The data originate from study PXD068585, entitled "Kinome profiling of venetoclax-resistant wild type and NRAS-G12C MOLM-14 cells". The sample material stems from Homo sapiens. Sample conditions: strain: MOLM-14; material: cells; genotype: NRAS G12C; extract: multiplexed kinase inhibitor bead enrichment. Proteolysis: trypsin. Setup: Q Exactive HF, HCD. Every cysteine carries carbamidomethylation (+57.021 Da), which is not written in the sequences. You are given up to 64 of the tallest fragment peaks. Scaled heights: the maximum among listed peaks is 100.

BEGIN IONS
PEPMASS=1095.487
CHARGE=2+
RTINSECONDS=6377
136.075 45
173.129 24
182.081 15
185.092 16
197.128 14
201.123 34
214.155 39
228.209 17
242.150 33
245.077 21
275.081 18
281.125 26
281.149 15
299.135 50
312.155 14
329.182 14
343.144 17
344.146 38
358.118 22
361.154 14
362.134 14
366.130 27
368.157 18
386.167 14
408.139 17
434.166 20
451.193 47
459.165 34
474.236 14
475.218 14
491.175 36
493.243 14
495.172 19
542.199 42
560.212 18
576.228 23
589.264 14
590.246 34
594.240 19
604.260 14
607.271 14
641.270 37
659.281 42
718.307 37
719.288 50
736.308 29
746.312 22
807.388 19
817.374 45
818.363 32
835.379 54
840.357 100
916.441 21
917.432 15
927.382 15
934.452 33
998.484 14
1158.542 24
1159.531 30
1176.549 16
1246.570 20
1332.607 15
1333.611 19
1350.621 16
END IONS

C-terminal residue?
Y (tyrosine).

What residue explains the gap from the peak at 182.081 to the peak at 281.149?
With a residue mass of 99.068, valine (V) matches the gap of 99.068.

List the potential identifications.
#1 QLSYDEVVNQSSPSNCTVY: 0.99

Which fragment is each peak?
136.075 = Y immonium, 173.129 = int LS-28, 182.081 = y1, 185.092 = int SP, 201.123 = int LS, 214.155 = a2, 242.150 = b2, 245.077 = int DE, 275.081 = int NC, 281.125 = int PSN-18, 281.149 = y2, 299.135 = int PSN, 312.155 = b3-17, 329.182 = b3, 343.144 = int CTV-18, 344.146 = int DEV, 361.154 = int CTV, 366.130 = int SYD, 386.167 = int SPSN, 408.139 = int YDE, 459.165 = int PSNC, 474.236 = b4-18, 475.218 = b4-17, 495.172 = int SYDE, 560.212 = int PSNCT, 589.264 = b5-18, 590.246 = b5-17, 607.271 = b5, 659.281 = int PSNCTV, 718.307 = b6-18, 719.288 = b6-17, 736.308 = b6, 807.388 = a7, 817.374 = b7-18, 818.363 = b7-17, 835.379 = b7, 840.357 = y7, 916.441 = b8-18, 917.432 = b8-17, 927.382 = y8, 934.452 = b8, 1158.542 = b10-18, 1159.531 = b10-17, 1176.549 = b10, 1246.570 = b11-17, 1332.607 = b12-18, 1333.611 = b12-18 M+1, 1350.621 = b12

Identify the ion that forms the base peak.
That's y7 at m/z 840.357, in other words the last 7 residues (PSNCTVY), charge 1+.